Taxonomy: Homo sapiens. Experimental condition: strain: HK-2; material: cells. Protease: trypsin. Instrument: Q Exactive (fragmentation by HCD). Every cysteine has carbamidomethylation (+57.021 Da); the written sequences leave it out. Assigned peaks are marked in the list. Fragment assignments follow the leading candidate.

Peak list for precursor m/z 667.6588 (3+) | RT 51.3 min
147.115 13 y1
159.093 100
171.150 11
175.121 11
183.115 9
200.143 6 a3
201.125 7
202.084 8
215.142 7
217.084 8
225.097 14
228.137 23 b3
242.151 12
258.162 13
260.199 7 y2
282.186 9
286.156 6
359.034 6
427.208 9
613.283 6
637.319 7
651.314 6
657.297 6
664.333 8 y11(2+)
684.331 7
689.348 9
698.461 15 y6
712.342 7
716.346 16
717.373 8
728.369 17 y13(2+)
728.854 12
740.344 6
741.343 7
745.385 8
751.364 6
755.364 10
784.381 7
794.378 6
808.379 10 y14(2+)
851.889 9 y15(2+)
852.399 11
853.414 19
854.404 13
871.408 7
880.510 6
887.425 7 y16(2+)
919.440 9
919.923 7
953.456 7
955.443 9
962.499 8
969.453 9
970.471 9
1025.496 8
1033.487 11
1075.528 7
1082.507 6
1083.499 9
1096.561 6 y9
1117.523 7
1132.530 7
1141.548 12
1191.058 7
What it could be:
1. GGLASCGAACCTHPLDLLK	probable, 90%
Mods: only the fixed ones
Theoretical neutral mass: 1999.9278 Da
Cleavages seen: 9 of 18
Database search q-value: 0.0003
Source protein: Mitochondrial dicarboxylate carrier (SLC25A10, Q9UBX3)
Organism: Homo sapiens
Precursor neutral mass: 1999.955 Da
Termini: one end was not made by the enzyme
Residues whose order the peaks leave open: G1-L3, G7-A8, A9-C10, C11-H13, P14-L17